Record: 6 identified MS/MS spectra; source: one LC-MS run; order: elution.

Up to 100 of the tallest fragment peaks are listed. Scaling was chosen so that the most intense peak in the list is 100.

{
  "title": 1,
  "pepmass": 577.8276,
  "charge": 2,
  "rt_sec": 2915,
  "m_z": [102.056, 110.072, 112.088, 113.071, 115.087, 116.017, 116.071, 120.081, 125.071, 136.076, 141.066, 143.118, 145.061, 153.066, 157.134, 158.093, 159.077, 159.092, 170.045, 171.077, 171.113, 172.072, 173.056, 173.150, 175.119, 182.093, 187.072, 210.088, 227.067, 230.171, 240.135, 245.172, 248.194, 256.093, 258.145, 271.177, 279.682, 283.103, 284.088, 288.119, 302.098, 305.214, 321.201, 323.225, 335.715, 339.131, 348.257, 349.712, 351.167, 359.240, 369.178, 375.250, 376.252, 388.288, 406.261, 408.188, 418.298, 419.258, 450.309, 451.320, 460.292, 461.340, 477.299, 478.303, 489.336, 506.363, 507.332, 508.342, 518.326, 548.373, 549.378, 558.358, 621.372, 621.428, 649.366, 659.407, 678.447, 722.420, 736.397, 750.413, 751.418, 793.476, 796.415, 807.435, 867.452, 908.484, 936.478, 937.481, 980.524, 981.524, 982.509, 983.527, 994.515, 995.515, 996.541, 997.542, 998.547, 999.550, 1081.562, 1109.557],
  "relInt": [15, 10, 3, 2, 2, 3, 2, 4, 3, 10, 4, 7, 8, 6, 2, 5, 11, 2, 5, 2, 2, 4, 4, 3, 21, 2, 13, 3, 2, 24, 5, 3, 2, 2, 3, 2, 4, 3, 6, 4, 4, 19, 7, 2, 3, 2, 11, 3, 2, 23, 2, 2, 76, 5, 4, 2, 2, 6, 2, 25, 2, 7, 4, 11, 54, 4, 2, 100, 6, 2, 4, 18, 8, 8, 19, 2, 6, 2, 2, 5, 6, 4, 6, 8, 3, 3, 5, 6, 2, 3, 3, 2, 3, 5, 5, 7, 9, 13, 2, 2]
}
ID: (+304.21)-NVYDALR, probable
Formula: C45[13C]7H84N12[15N]2O15
Cleavages seen: 5 of 6
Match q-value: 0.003
Assignments: 112.088 R-NH3 immonium, 136.076 Y immonium, 158.093 y(1)-NH3, 175.119 y(1), 271.177 y(2)-NH3, 305.214 tag ion, 359.240 y(3), 419.258 b(1), 518.326 b(2), 736.397 y(6), 796.415 b(4), 867.452 b(5)

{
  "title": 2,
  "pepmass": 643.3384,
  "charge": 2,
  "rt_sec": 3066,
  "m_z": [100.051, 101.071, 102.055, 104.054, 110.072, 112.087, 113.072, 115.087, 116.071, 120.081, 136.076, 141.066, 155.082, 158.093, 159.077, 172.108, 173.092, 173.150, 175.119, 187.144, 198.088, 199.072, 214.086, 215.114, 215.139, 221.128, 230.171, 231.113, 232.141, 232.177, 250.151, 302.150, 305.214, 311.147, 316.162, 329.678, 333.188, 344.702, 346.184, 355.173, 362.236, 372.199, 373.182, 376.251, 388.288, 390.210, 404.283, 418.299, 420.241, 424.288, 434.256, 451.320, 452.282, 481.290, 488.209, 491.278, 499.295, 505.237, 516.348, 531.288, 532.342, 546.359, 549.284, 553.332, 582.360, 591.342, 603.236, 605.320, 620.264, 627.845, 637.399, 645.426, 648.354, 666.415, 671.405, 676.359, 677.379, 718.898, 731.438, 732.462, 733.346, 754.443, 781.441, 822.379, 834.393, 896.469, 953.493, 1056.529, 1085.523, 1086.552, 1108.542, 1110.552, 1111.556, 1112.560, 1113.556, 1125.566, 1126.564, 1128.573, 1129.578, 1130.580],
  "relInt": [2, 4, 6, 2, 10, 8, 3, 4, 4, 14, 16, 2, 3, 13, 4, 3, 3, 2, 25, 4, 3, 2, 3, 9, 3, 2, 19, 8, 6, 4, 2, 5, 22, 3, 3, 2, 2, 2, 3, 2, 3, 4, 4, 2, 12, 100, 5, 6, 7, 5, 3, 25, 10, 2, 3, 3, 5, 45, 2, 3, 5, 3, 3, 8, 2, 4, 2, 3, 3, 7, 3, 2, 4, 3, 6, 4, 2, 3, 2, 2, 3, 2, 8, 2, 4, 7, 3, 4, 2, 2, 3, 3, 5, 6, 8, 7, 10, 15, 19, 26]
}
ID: (+304.21)-FTLDDGTGR, confident
Formula: C49[13C]7H89N13[15N]2O19
Cleavages seen: 8 of 8
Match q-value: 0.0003
Source protein: Replication protein A 32 kDa subunit A (RPA2A, Q9ZQ19)
Assignments: 112.087 R-NH3 immonium, 120.081 F immonium, 141.066 int(GT-H2O), 158.093 y(1)-NH3, 159.077 int(GT), 175.119 y(1), 187.144 int(TL-CO), 215.114 y(2)-NH3, 215.139 int(TL), 232.141 y(2), 305.214 tag ion, 316.162 y(3)-NH3, 333.188 y(3), 372.199 y(4)-H2O, 373.182 y(4)-NH3, 390.210 y(4), 424.288 a(1), 452.282 b(1), 488.209 y(5)-NH3, 505.237 y(5), 553.332 b(2), 603.236 y(6)-NH3, 620.264 y(6), 666.415 b(3), 733.346 y(7), 781.441 b(4), 834.393 y(8), 896.469 b(5), 953.493 b(6), 1111.556 b(8), 1112.560 b(8) iso1

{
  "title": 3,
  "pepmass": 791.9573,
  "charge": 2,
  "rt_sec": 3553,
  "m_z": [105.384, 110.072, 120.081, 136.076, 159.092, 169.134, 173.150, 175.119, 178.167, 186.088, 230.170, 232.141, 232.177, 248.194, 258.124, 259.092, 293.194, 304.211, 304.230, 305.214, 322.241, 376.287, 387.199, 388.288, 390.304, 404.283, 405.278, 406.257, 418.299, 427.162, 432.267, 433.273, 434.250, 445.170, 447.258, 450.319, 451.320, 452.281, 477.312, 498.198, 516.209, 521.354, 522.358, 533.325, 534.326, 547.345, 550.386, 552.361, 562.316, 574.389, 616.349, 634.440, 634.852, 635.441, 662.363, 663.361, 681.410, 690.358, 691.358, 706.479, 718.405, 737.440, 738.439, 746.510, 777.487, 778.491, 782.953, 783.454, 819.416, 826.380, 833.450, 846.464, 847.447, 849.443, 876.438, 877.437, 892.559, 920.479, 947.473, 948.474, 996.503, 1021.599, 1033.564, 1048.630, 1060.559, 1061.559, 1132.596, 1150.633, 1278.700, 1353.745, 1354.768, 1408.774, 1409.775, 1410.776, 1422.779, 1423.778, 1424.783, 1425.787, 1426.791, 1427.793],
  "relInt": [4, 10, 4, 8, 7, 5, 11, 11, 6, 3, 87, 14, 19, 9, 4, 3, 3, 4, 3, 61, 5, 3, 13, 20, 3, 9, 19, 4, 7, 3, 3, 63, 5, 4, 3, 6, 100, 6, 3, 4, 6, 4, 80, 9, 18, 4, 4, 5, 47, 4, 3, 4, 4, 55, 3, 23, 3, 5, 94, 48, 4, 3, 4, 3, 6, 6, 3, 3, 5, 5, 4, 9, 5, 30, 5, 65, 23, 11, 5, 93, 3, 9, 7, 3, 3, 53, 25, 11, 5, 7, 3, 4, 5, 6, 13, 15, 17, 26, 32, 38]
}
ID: (+304.21)-QEEWALAK(+304.21), confident
Formula: C60[13C]14H117N13[15N]4O20
Cleavages seen: 7 of 7
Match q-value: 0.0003
Assignments: 159.092 W immonium, 258.124 int(WA), 259.092 int(EE), 305.214 tag ion, 405.278 a(1), 427.162 int(EEW-H2O), 433.273 b(1), 445.170 int(EEW), 451.320 y(1), 516.209 int(EEWA), 522.358 y(2), 534.326 a(2), 562.316 b(2), 635.441 y(3), 663.361 a(3), 691.358 b(3), 706.479 y(4), 782.953 p-H2O++, 783.454 p-H2O++ iso1, 849.443 a(4), 877.437 b(4), 892.559 y(5), 920.479 a(5), 948.474 b(5), 1021.599 y(6), 1033.564 a(6), 1061.559 b(6), 1132.596 b(7), 1150.633 y(7)

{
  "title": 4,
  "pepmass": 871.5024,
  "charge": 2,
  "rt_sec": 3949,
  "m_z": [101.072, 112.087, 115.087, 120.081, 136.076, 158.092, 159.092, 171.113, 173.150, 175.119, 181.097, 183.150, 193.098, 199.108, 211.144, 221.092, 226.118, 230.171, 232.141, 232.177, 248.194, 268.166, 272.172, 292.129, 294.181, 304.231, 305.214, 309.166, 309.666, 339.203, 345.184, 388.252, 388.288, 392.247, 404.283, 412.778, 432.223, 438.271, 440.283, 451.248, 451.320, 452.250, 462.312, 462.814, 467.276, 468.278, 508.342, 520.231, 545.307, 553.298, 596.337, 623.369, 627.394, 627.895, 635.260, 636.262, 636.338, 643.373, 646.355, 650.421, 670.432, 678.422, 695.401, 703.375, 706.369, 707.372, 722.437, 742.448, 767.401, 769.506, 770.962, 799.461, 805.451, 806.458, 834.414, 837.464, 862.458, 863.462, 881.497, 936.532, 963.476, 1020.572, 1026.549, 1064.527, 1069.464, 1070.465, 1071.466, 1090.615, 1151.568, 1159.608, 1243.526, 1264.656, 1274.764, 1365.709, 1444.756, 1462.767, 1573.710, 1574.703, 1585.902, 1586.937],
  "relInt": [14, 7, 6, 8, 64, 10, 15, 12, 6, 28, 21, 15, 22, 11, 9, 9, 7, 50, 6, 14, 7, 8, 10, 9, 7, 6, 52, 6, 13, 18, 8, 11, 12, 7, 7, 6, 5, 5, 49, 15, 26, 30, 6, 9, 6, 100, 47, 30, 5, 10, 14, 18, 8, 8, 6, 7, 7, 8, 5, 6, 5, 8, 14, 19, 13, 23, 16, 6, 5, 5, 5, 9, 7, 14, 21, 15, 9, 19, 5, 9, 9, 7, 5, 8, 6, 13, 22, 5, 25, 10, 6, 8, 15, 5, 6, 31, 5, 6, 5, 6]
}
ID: (+304.21)-YPLQVDVDGK(+304.21), confident
Formula: C67[13C]14H130N14[15N]4O23
Cleavages seen: 7 of 9
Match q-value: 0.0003
Assignments: 101.072 Q immonium, 136.076 Y immonium, 305.214 tag ion, 339.203 int(PLQ), 438.271 int(PLQV), 440.283 a(1), 451.320 y(1), 468.278 b(1), 508.342 y(2), 553.298 int(PLQVD), 623.369 y(3), 650.421 a(3), 722.437 y(4), 837.464 y(5), 936.532 y(6), 1020.572 b(6)

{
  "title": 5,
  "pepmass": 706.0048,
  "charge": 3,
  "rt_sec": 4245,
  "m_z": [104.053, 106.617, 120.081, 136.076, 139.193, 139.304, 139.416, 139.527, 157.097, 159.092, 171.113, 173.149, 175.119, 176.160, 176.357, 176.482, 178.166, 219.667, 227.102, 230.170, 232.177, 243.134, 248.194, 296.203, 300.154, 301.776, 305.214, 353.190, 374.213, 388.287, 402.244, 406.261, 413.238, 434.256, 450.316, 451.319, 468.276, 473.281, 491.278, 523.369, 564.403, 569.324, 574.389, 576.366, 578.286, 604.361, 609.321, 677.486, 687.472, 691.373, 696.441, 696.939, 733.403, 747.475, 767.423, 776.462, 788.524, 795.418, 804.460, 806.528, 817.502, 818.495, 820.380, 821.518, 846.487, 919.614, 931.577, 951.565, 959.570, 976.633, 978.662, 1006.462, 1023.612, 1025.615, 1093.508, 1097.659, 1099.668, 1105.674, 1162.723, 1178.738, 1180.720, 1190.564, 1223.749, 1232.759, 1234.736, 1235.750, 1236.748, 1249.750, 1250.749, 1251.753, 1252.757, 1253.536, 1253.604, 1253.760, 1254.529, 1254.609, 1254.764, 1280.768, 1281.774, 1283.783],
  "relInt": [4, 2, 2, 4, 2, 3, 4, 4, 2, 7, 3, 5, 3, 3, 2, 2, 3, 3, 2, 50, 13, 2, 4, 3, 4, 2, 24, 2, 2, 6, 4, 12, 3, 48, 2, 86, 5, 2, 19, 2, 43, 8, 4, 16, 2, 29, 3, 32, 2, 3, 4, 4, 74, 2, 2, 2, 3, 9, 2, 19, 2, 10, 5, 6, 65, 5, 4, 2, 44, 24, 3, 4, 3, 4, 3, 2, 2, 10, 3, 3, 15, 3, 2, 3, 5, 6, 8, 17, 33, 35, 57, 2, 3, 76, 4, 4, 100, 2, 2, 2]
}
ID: (+304.21)-YTPEMPSWDSSEGIGR, probable
Formula: C86[13C]7H139N21[15N]2O31S
Cleavages seen: 7 of 15
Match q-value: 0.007
Assignments: 104.053 M immonium, 136.076 Y immonium, 159.092 W immonium, 175.119 y(1), 305.214 tag ion, 402.244 y(4), 468.276 b(1), 569.324 b(2), 767.423 a(4), 795.418 b(4), 820.380 y(8), 1006.462 y(9)

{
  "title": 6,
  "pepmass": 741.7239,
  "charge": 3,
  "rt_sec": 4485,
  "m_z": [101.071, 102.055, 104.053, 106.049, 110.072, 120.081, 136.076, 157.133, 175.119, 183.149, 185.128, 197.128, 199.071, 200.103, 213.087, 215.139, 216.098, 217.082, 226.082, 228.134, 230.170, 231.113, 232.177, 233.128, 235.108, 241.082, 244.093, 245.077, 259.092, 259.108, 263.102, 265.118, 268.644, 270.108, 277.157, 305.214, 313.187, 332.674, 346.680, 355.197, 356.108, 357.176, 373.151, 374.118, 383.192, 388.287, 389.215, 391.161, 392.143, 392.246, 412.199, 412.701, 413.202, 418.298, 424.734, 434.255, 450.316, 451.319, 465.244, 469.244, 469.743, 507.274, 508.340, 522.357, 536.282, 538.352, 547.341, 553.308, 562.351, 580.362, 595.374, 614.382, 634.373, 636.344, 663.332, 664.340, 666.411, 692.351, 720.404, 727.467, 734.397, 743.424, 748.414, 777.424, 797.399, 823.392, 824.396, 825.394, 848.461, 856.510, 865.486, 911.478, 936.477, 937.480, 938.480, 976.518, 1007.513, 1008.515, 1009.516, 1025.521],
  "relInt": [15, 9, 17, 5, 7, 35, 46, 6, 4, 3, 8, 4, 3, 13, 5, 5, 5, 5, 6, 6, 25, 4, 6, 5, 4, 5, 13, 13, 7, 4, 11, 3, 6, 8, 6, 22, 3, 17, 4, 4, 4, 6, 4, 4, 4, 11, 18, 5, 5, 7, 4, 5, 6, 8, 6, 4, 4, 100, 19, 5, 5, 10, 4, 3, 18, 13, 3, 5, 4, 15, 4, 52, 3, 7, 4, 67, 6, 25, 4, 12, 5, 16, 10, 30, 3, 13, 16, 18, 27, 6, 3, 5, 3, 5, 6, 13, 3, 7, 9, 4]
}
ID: (+304.21)-C(+57.02)AQLAQFDEELYK(+304.21), confident
Formula: C87[13C]14H157N19[15N]4O30S
Cleavages seen: 10 of 12
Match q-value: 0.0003
Assignments: 101.071 Q immonium, 102.055 E immonium, 120.081 F immonium, 136.076 Y immonium, 157.133 int(LA-CO), 185.128 int(LA), 200.103 int(AQ), 217.082 int(DE-CO), 235.108 int(FD-CO), 241.082 int(EE-H2O), 245.077 int(DE), 259.092 int(EE), 263.102 int(FD), 305.214 tag ion, 313.187 int(AQL), 356.108 int(DEE-H2O), 374.118 int(DEE), 391.161 int(QFD), 392.143 int(FDE), 451.319 y(1), 465.244 b(1), 536.282 b(2), 614.382 y(2), 636.344 a(3), 664.340 b(3), 727.467 y(3), 777.424 b(4), 848.461 b(5), 856.510 y(4), 976.518 b(6)
Probably mixed in: (+304.21)-LESGGYNLTYETPDGLVSVQSK(+304.21) [z=4] - 538.352 y(2), 547.341 b(2), 634.373 b(3), 666.411 y(3), 748.414 b(5), 911.478 b(6), 1025.521 b(7)

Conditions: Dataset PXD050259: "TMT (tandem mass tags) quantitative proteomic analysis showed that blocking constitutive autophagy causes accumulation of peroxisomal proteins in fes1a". Biological source: Arabidopsis thaliana. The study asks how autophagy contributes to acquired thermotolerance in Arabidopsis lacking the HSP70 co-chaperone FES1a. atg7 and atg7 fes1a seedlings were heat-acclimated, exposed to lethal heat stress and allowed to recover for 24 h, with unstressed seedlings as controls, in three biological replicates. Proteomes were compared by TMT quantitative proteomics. Conditions of this sample: material: seedlings; medium: MS solid medium. The protein sample was treated with trypsin for digestion. The peptide ions were fragmented by HCD; the mass spectrometer was Q Exactive HF.